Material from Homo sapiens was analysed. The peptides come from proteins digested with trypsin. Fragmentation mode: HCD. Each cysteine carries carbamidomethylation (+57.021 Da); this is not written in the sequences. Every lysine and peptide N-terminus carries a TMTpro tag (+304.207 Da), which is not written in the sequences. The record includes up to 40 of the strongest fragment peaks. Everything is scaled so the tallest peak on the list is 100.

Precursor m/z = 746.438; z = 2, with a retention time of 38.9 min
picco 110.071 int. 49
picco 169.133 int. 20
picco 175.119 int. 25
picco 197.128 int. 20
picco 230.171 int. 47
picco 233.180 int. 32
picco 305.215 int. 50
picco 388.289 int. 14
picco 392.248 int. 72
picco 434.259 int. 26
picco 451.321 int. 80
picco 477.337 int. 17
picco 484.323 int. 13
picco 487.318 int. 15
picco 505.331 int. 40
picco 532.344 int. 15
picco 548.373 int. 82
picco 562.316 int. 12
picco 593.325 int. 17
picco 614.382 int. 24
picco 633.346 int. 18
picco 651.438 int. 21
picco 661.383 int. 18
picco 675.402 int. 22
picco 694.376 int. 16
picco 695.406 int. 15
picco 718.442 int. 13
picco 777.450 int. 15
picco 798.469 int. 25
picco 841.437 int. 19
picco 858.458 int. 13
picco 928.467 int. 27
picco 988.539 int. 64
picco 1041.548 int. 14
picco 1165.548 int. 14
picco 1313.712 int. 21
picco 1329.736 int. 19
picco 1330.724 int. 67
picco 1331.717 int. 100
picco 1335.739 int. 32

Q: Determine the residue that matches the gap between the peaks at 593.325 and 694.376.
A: The gap equals 101.051 and corresponds to threonine (T), which has a residue mass of 101.048.

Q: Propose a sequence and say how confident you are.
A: SSNTFSIK
Probability: 99%

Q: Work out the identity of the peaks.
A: {"305.22": "whole tag", "392.25": "b(1)", "451.32": "y(1)", "593.33": "b(3)", "651.44": "y(3)", "694.38": "b(4)", "841.44": "b(5)", "928.47": "b(6)", "1041.55": "b(7)"}

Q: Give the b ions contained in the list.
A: b1, b3, b4, b5, b6 and b7.